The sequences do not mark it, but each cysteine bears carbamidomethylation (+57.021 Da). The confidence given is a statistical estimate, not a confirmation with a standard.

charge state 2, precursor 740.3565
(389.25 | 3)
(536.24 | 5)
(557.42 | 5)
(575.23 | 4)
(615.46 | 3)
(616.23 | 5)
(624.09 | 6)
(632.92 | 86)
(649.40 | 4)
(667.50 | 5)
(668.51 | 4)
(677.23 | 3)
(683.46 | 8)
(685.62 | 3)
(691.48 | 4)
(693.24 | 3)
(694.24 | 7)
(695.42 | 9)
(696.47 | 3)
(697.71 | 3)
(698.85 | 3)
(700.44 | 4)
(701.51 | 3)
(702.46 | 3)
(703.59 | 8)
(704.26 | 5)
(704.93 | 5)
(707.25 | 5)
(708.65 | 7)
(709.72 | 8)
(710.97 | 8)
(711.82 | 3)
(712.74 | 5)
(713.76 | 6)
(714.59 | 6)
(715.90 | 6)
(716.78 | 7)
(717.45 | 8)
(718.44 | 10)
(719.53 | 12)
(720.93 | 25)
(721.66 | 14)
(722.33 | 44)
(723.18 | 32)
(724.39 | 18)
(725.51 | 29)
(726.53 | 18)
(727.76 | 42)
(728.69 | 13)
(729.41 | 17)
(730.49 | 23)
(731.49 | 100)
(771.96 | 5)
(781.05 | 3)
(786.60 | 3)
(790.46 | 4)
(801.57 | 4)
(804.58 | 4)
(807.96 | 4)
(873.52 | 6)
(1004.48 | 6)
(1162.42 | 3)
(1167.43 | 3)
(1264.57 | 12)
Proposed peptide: NTPYMSHLFAGNK
Probability: 99%
Mods: none
Formula: C66H98N18O19S
Backbone bonds with an ion: 10 of 12
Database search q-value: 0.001
Protein match: U3 small nucleolar RNA-associated protein 7 (UTP7, P40055)
Position in protein: 365-377
Measured neutral mass: 1478.698 Da
Marked peaks: 389.25 (y4), 536.24 (y5), 649.40 (y6), 873.52 (y8), 1004.48 (y9), 1167.43 (y10), 1264.57 (y11), 632.92 (y11^2), 683.46 (y12^2), 694.24 (b6), 1162.42 (b10), 677.23 (b6-NH3), 731.49 (precursor-H2O^2)

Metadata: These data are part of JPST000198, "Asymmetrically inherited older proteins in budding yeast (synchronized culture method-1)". Organism: Saccharomyces cerevisiae. Sample details: material: daughter cells; treatment: alpha-factor synchronization; time: one cell cycle after G1 release; fraction: fraction 21. The protease used was trypsin. The instrument used was LTQ Orbitrap. MS2 resolution: low (0.5 m/z tolerance).